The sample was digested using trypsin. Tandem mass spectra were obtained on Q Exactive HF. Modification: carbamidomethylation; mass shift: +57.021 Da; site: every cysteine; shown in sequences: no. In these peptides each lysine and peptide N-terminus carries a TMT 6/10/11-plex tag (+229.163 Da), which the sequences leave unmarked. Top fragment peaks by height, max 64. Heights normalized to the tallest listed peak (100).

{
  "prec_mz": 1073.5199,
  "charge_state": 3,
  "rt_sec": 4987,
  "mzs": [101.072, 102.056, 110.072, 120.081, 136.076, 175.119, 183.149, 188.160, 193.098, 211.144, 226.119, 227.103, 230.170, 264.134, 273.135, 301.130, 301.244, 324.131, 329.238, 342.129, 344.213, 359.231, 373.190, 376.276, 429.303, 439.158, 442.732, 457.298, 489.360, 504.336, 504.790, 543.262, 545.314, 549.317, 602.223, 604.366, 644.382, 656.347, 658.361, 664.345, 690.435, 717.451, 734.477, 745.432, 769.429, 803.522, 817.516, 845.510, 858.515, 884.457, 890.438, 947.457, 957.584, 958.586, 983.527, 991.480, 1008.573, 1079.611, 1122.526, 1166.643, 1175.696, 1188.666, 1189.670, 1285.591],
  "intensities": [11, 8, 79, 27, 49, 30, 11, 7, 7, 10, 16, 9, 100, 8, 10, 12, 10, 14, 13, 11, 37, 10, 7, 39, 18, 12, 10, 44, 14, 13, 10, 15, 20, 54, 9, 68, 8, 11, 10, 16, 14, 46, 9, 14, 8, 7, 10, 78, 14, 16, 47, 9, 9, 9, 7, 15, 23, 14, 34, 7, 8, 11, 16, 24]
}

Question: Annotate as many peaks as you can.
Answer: 230.17 -> intact tag, 110.07 -> imm H, 845.51 -> b5, 604.37 -> b3, 549.32 -> y4, 136.08 -> imm Y, 890.44 -> y7, 717.45 -> b4, 457.30 -> b2, 344.21 -> b1, 1122.53 -> y9, 175.12 -> y1, 120.08 -> imm F, 1285.59 -> y10, 1008.57 -> b6, 429.30 -> a2, 664.35 -> y5, 991.48 -> y8, 1079.61 -> b7, 324.13 -> internal GEH, 301.13 -> internal HY, 439.16 -> internal DGEH, 101.07 -> imm Q, 342.13 -> internal PED, 273.14 -> internal HY-CO, 817.52 -> a5, 227.10 -> internal PE, 102.06 -> imm E, 1166.64 -> b8

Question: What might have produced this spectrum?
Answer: NIFLQYASTEVDGEHYMTPEDFVQR [very high, 99%]

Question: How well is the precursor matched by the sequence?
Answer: By calculation the m/z is 1073.5149, which means an error of +4.6 ppm.

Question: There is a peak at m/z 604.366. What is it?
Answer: m/z 604.366 corresponds to b3, i.e. the first 3 residues (NIF), charge 1+.

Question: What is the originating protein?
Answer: Electrogenic aspartate/glutamate antiporter SLC25A12, mitochondrial (Slc25a12, Q8BH59), residues 18 to 42.